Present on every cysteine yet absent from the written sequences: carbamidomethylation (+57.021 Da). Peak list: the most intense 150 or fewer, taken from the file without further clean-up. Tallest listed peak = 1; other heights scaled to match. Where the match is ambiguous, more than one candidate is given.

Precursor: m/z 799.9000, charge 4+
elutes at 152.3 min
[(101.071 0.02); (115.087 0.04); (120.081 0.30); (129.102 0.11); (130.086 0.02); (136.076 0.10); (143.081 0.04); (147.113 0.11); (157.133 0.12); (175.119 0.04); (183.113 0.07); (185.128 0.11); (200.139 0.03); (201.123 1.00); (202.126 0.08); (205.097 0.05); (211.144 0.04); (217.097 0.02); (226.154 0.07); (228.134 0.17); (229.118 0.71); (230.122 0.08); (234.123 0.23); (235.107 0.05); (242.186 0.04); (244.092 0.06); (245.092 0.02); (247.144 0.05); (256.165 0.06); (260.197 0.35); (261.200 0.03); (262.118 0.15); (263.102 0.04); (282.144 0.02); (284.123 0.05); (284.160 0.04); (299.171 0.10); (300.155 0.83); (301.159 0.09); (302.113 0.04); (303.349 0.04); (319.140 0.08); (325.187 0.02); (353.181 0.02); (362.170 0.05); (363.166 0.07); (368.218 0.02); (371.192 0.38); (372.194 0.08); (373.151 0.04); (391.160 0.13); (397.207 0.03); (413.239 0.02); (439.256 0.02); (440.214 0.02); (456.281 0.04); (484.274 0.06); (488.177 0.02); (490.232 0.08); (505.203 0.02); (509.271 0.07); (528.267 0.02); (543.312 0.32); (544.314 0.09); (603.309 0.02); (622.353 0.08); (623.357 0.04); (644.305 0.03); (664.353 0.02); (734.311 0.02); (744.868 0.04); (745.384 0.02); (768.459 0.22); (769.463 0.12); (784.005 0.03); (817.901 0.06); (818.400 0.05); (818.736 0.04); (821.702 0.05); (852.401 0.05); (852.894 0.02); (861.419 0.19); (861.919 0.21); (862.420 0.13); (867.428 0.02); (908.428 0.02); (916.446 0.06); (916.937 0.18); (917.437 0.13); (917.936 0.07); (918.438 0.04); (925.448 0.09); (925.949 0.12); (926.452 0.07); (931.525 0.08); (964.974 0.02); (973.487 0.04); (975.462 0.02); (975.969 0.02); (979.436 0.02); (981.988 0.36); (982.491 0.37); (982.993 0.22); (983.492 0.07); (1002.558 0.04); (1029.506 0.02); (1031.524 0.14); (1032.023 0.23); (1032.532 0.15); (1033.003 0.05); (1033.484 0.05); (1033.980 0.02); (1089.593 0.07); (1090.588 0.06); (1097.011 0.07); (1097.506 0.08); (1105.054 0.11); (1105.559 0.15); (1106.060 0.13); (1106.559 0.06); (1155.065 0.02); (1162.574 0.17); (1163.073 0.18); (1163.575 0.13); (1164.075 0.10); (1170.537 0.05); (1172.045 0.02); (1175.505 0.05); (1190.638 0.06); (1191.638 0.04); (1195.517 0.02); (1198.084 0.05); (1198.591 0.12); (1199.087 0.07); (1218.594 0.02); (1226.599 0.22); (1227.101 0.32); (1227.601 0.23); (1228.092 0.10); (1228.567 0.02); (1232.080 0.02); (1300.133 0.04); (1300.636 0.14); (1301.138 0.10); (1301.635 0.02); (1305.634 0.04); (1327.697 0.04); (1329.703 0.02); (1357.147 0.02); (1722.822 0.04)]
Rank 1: DLAALNFGADFVLQSFCHTSAYPKPADIK [99%]
Modifications: only the fixed ones
Formula: C146H218N36O43S
Intensity explained: 86%
Bond coverage: 23 of 28
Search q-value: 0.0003
Neutral mass: 3195.571 Da
Fragment matches: a2+ = 201.123, b3+ = 300.155, b2+ = 229.118, b4+ = 371.192, y17++ M+1 = 982.491, y17++ = 981.988, y2+ = 260.197, y22++ M+1 = 1227.101, y5+ = 543.312, immonium F = 120.081, y22++ M+2 = 1227.601, internal-NF-CO = 234.123, y18++ M+1 = 1032.023, y7+ = 768.459, y22++ = 1226.599, y17++ M+2 = 982.993, y15++ M+1 = 861.919, y15++ = 861.419, y20++ M+1 = 1163.073, y16-NH3++ = 916.937, y20++ = 1162.574, internal-LN = 228.134, internal-NF = 262.118, y19++ M+1 = 1105.559, y18++ M+2 = 1032.532, y18++ = 1031.524, y19++ M+2 = 1106.060, y20++ M+2 = 1163.575, y15++ M+2 = 862.420, internal-FGAD = 391.160, y16-NH3++ M+1 = 917.437, y21++ M+1 = 1198.591, y16++ M+1 = 925.949, internal-LA-CO = 157.133, y7+ M+1 = 769.463, y1-H2O+ = 129.102, internal-LA = 185.128, y19++ = 1105.054, y1+ = 147.113, immonium Y = 136.076, internal-ALN = 299.171, y20++ M+3 = 1164.075, b3+ M+1 = 301.159, y5+ M+1 = 544.314, y16++ = 925.448, a2+ M+1 = 202.126, y8+ = 931.525, b4+ M+1 = 372.194, internal-NFG = 319.140, b2+ M+1 = 230.122, internal-PKPADI = 622.353, y10+ = 1089.593, internal-PKPAD = 509.271, internal-PK = 226.154, y16-NH3++ M+2 = 917.936, y17++ M+3 = 983.492, y16++ M+2 = 926.452, y21++ M+2 = 1199.087, internal-QSF = 363.166, internal-GAD = 244.092, y10+ M+1 = 1090.588, y19++ M+3 = 1106.559, internal-LAA = 256.165, b5+ = 484.274, y11+ = 1190.638, y14++ = 817.901, y16-H2O++ = 916.446, internal-SF = 235.107, internal-FV = 247.144, internal-DFV = 362.170, y21++ = 1198.084, internal-FG = 205.097, internal-PAD = 284.123, y14++ M+1 = 818.400, y11+ M+1 = 1191.638, internal-DF = 263.102, y16-NH3++ M+3 = 918.438, internal-AA = 143.081, y23++ = 1300.133, a5+ = 456.281, y9+ = 1002.558, internal-PKPADI M+1 = 623.357, y12+ = 1327.697, y2-H2O+ = 242.186, internal-AA-CO = 115.087, internal-PADI = 397.207, internal-LN-CO = 200.139, y2+ M+1 = 261.200, y24++ = 1357.147, b3-H2O+ = 282.144, internal-SF-H2O = 217.097, y12++ = 664.353, immonium Q = 101.071, b7+ = 745.384, b4-H2O+ = 353.181, y1-NH3+ = 130.086

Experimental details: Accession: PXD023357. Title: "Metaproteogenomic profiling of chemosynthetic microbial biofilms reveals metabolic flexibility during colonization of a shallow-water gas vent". Conditions of this sample: organism: microbial mat metagenome (Epsilon- and Gammaproteobacteria); material: filamentous microbial biofilm; setting: shallow-water marine gas vent, about 3 m depth; extract: total protein, Laemmli buffer and urea, in-gel trypsin digest; method: label-free nanoLC-MS/MS, C18, Q Exactive HF, data-dependent acquisition. For digestion, trypsin was used.